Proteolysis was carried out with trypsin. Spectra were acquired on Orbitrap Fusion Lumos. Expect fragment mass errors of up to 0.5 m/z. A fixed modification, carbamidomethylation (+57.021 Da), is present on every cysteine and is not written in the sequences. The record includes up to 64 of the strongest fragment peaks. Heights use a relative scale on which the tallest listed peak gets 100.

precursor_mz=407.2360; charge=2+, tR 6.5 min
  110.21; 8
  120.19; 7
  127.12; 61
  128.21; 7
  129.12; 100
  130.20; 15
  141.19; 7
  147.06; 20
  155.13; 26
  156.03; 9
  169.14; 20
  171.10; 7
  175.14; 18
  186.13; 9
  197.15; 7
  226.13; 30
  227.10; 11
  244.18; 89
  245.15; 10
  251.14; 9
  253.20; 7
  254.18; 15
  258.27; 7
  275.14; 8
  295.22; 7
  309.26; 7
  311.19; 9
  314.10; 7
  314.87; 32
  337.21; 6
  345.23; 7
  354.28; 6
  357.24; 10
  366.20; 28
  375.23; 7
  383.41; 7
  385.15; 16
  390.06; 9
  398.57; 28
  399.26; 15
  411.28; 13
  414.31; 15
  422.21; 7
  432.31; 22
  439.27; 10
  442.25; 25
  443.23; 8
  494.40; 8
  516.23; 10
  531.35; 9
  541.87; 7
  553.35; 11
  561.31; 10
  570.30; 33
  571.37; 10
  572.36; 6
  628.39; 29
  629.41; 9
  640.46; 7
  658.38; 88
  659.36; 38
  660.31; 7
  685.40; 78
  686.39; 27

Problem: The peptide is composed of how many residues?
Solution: 8 amino acid residues.

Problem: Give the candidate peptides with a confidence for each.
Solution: KGPVGMPK, very high, 99%

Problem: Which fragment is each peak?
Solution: 129.12 (y(1)-18) | 147.06 (y(1)) | 169.14 (b(2)-17) | 186.13 (b(2)) | 226.13 (y(2)-18) | 244.18 (y(2)) | 314.87 (y(6)(2+)) | 354.28 (a(4)) | 357.24 (y(3)-18) | 375.23 (y(3)) | 422.21 (b(5)-17) | 432.31 (y(4)) | 439.27 (b(5)) | 531.35 (y(5)) | 553.35 (b(6)-17) | 570.30 (b(6)) | 571.37 (b(6)+i) | 628.39 (y(6)) | 629.41 (y(6)+i) | 685.40 (y(7)) | 686.39 (y(7)+i)

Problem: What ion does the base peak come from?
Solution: m/z 129.12 = y(1)-18; the last residue (K), charge 1+ after loss of water.

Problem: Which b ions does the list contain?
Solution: b2, b5 and b6.

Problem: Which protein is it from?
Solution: WAP, Kazal, immunoglobulin, Kunitz and NTR domain-containing protein 2 (WFIKKN2, Q8TEU8), residues 100 to 107.